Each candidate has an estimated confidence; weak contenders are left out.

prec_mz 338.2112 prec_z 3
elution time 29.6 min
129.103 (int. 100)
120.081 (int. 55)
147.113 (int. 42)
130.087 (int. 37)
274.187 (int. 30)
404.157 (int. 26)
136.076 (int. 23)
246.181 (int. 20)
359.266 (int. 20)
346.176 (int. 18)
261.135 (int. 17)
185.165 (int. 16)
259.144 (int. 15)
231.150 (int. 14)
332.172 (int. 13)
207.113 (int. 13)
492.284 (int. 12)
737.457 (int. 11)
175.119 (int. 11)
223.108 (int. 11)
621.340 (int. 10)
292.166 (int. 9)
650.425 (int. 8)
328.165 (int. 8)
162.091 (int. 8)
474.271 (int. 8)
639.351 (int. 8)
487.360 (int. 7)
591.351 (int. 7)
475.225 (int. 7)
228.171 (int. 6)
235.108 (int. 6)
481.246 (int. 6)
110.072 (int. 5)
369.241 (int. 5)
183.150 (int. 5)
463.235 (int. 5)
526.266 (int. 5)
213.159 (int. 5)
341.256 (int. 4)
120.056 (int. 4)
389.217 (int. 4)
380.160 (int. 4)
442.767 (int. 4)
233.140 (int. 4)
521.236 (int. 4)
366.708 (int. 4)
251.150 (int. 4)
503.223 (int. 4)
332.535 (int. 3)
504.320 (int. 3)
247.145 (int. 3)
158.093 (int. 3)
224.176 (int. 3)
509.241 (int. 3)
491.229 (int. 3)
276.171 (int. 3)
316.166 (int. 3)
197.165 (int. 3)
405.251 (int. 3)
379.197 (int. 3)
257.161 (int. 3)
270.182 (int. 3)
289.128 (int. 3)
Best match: KFSYKLVK
Reliability: 0.99
Other candidates: none found
Modifications: none | Chemical formula: C50H81N11O11 | Backbone bonds with an ion: 7 of 7 | Protein match: Arrestin domain-containing protein 1 (ARRDC1, Q8N5I2) | Location: 155-162 | Observed mass: 1011.612 Da | Residues whose order the peaks leave open: none
What each peak is: 120.081 Imm-F, 129.103 y1-H2O, 130.087 y1-NH3, 136.076 Imm-Y, 147.113 y1, 228.171 y2-H2O, 246.181 y2, 259.144 b2-NH3, 276.171 b2, 332.535 precursor-NH3(3+), 341.256 y3-H2O, 346.176 b3-NH3, 359.266 y3, 379.197 internal-SYK, 405.251 internal-YKL, 442.767 y7(2+), 487.360 y4, 492.284 internal-SYKL, 504.320 internal-YKLV, 509.241 b4-NH3, 526.266 b4, 650.425 y5, 737.457 y6

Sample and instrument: The sample under study is from Homo sapiens. For digestion, trypsin was used. Dissociation method: HCD.